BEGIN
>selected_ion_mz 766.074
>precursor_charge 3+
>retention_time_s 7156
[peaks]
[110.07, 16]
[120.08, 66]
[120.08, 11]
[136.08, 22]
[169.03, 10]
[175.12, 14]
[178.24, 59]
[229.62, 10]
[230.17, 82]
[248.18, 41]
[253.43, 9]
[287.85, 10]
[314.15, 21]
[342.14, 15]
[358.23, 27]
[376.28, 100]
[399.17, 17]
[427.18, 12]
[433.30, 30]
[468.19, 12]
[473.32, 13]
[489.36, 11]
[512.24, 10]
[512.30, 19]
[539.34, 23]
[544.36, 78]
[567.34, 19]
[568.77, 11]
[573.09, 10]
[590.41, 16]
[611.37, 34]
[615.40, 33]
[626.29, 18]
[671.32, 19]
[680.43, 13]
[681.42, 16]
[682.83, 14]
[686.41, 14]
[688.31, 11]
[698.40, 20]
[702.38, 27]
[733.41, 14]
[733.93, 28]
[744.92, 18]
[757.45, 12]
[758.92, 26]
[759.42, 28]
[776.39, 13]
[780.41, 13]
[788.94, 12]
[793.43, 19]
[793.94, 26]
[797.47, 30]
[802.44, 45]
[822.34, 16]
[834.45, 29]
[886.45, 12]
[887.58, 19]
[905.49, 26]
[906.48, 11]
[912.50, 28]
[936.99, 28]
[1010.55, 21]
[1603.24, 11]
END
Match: (+229.16)-GAPGVSVDM(+15.99)NITYMAPAK(+229.16)
Certainty: 85%
Also possible: (+229.16)-GAPGVSVDMNITYM(+15.99)APAK(+229.16) (10%)
Modified residues: a TMT 6/10/11-plex tag on the N-terminus, oxidation on M9 and a TMT 6/10/11-plex tag on K18
Elemental formula: C95[13C]8H168N22[15N]2O30S2
Calculated mass: 2295.2009 Da
Intensity explained: 33%
Bonds covered: 10 of 17
Neutral mass: 2295.200 Da
Residues whose order the peaks leave open: G1-A2, P3-G4, M9-I11, T12-M14, P16-A17
Annotated peaks (best match): 136.08 -> Imm-Y; 230.17 -> intact tag; 358.23 -> b2; 376.28 -> y1; 512.30 -> b4; 544.36 -> y3; 611.37 -> b5; 615.40 -> y4; 698.40 -> b6; 797.47 -> b7; 912.50 -> b8; 1010.55 -> y7

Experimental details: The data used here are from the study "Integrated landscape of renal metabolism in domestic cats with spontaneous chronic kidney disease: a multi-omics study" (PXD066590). Biological source: Felis catus. Tissue bead-beaten in RIPA, spiked with beta-lactoglobulin, reduced, alkylated, acetone precipitated, trypsin/Lys-C digested, TMT 6-plex labelled, pooled, RP and SCX cleaned; nanoLC-MS/MS on Orbitrap Fusion Lumos, three injections per TMT set. Recorded for this sample: material: kidney cortex. Protein cleavage by trypsin. The experiment used Orbitrap Fusion Lumos as its mass spectrometer.